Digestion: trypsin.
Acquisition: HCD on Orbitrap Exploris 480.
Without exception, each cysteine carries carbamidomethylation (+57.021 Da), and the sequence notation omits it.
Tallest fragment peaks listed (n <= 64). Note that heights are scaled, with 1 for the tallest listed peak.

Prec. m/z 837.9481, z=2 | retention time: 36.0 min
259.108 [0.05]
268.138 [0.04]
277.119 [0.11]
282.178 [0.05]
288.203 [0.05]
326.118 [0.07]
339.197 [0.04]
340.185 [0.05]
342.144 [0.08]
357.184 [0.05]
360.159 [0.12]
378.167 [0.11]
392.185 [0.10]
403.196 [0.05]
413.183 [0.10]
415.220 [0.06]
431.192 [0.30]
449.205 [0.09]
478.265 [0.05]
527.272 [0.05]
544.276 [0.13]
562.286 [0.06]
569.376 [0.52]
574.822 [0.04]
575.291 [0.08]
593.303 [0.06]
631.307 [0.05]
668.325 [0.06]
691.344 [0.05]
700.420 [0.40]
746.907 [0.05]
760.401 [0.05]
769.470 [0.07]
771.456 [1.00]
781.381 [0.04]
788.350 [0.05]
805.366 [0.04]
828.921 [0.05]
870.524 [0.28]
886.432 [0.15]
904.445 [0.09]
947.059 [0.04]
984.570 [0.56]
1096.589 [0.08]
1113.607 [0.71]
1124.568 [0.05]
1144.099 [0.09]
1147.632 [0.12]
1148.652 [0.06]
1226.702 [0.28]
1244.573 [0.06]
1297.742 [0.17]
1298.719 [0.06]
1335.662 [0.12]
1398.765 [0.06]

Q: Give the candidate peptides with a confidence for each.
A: EFTALENVAMPALIR
Probability: 99%

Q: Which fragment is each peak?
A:
288.203	y(2)
569.376	y(5)
700.420	y(6)
771.456	y(7)
870.524	y(8)
984.570	y(9)
1113.607	y(10)
1226.702	y(11)
1297.742	y(12)
1398.765	y(13)
277.119	b(2)
378.167	b(3)
449.205	b(4)
562.286	b(5)
805.366	b(7)
904.445	b(8)
1096.589	y(10)-NH3
259.108	b(2)-H2O
360.159	b(3)-H2O
431.192	b(4)-H2O
544.276	b(5)-H2O
788.350	b(7)-NH3
886.432	b(8)-H2O
415.220	internal TALE

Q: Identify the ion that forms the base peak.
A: You are looking at y(7) at m/z 771.456, which corresponds to the last 7 residues (AMPALIR), charge 1+.

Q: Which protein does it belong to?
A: Lipoprotein-releasing system ATP-binding protein LolD (lolD, Q1D382), residues 99 to 113.

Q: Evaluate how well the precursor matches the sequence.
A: Since the calculated m/z is 837.9478, the error works out to +0.3 ppm.